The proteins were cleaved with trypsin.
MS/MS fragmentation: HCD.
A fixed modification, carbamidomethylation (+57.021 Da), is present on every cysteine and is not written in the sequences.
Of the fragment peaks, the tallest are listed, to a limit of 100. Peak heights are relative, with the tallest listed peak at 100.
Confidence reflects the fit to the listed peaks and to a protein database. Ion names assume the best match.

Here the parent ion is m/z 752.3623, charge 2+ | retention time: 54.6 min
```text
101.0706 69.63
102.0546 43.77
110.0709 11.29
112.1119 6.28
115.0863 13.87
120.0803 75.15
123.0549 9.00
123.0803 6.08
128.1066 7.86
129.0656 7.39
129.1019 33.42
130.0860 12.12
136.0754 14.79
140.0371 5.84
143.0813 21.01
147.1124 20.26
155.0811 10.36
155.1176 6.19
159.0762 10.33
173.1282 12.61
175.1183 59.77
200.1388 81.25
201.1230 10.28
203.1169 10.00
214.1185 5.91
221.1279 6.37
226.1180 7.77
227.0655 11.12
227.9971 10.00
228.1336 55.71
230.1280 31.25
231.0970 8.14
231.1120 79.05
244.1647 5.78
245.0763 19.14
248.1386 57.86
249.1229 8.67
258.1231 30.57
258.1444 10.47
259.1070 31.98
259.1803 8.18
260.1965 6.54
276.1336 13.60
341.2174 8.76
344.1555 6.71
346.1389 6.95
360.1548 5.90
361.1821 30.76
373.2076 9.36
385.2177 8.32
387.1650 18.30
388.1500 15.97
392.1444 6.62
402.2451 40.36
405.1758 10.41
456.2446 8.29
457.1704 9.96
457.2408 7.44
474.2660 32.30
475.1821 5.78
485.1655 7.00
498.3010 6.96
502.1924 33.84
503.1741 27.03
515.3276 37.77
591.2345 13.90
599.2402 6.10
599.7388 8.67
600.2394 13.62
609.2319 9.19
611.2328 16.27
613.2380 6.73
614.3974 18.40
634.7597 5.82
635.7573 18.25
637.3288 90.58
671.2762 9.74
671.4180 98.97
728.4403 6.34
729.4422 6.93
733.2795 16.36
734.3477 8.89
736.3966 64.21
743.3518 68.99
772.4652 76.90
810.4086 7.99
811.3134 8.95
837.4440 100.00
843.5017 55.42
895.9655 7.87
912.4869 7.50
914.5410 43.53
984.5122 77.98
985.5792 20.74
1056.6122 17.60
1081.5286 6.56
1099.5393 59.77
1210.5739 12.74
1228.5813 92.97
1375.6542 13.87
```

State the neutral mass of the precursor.
1502.710 Da, found by subtracting 1.00728 from the m/z and multiplying the difference by 2.

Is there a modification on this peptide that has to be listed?
None.

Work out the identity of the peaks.
175.12  y1 +R
361.18  y3 +GE
474.27  y4 +L
637.33  y5 +Y
736.40  y6 +V
837.44  y7 +T
984.51  y8 +F
1099.54  y9 +D
1228.58  y10 +E
1375.65  y11 +F
276.13  b2 +QF
405.18  b3 +E
344.16  y3-NH3
457.24  y4-NH3
1081.53  y9-H2O
1210.57  y10-H2O
258.12  b2-H2O
259.11  b2-NH3
387.17  b3-H2O
388.15  b3-NH3
502.19  b4-H2O
503.17  b4-NH3
101.07  a1
248.14  a2
743.35  p-H2O^2
173.13  int TV-CO
201.12  int TV
221.13  int FT-CO
227.07  int ED-H2O
231.11  int FT-H2O
245.08  int ED
249.12  int FT
392.14  int FED
102.05  Imm-E
120.08  Imm-F
136.08  Imm-Y

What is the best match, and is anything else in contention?
QFEDFTVYLGER [99%]

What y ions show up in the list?
y1, y3, y4, y5, y6, y7, y8, y9, y10 and y11.

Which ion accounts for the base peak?
The m/z 837.4440 peak is y7, meaning the last 7 residues (TVYLGER), charge 1+.

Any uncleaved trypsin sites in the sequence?
No.